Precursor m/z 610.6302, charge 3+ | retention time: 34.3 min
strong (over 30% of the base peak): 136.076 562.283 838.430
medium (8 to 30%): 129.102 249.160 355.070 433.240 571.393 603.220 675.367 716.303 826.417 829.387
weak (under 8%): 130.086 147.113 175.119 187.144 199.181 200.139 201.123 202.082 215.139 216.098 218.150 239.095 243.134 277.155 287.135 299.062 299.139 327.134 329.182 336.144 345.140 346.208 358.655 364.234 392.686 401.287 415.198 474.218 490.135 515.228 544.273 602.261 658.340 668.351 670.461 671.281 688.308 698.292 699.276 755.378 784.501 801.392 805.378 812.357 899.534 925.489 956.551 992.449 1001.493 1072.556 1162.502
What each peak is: 147.113 is y1 +K, 218.150 is y2 +A, 346.208 is y3 +Q, 433.240 is y4 +S, 562.283 is y5 +E, 675.367 is y6 +I, 838.430 is y7 +Y, 1001.493 is y8 +Y, 364.234 is b3 +LIH, 515.228 is b4 +C[+47.9847], 602.261 is b5 +S, 716.303 is b6 +N, 358.655 is b6²⁺, 829.387 is b7 +L, 415.198 is b7²⁺, 992.449 is b8 +Y, 129.102 is y1-H2O, 130.086 is y1-NH3, 200.139 is y2-H2O, 201.123 is y2-NH3, 329.182 is y3-NH3, 544.273 is y5-H2O, 698.292 is b6-H2O, 699.276 is b6-NH3, 812.357 is b7-NH3, 199.181 is a2, 688.308 is a6, 801.392 is a7, 202.082 is internal SN, 215.139 is internal IE-CO, 216.098 is internal SQ, 243.134 is internal IE, 249.160 is internal LY-CO, 277.155 is internal LY, 287.135 is internal SQA, 299.139 is internal YY-CO, 327.134 is internal YY, 345.140 is internal ESQ, 490.135 is internal HC[+47.9847]SN, 136.076 is immonium Y
Sequence: LIHC[+47.9847]SNLYYIESQAK (confidence 90%)
Mods: trioxidation on C4 | Theoretical neutral mass: 1828.8665 Da | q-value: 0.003 | Stretches of unproven order: L1-H3

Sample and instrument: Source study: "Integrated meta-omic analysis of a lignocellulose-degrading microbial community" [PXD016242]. Digested with trypsin. Instrument: Q Exactive; fragmentation: HCD.